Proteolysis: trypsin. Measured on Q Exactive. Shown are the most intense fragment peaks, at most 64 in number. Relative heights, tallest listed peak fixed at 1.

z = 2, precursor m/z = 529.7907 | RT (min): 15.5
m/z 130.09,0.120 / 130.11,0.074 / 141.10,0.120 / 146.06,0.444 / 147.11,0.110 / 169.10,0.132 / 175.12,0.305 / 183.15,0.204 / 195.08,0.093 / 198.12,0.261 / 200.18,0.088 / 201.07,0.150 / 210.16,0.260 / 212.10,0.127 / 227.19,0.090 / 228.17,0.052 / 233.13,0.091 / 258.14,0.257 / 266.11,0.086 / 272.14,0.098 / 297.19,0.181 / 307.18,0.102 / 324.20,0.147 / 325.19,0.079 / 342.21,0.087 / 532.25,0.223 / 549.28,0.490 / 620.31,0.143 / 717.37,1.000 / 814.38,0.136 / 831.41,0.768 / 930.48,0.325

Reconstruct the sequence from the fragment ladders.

The precursor is at m/z 529.7907, its charge is 2+, and its neutral mass is 1057.567 Da.

y ions: C-terminus first, starting mass water plus a proton (19.018):
y1 175.12: +156.10 = R
y ion 549.28: +374.16 = a gap that this step does not resolve
y ion 620.31: +71.03 = A
y ion 717.37: +97.06 = P
y ion 831.41: +114.04 = N
y ion 930.48: +99.07 = V
The gap from the last y ion to the whole peptide (MH+) is 128.09, which corresponds to K

b ions in order from the N-terminus, measured from a proton (1.007):
b2 228.17: +227.16 = a gap, perhaps K + V
b3 342.21: +114.04 = N

Putting the steps together: KVNPA[gap 374.16]R. This is not a full sequence.

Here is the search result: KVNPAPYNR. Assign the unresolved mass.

374.16: PYN, 374.159 by calculation
The whole peptide comes to 1057.567 Da, against 1057.567 measured.

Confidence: 0.99
Annotated peaks: y1 175.12, y4 549.28, y5 620.31, y6 717.37, y7 831.41, y8 930.48, b2 228.17, b3 342.21, y2-NH3 272.14, y4-NH3 532.25, y7-NH3 814.38, b2-H2O 210.16, b3-H2O 324.20, b3-NH3 325.19, a2 200.18, int PA-CO 141.10, int PA 169.10, int NP 212.10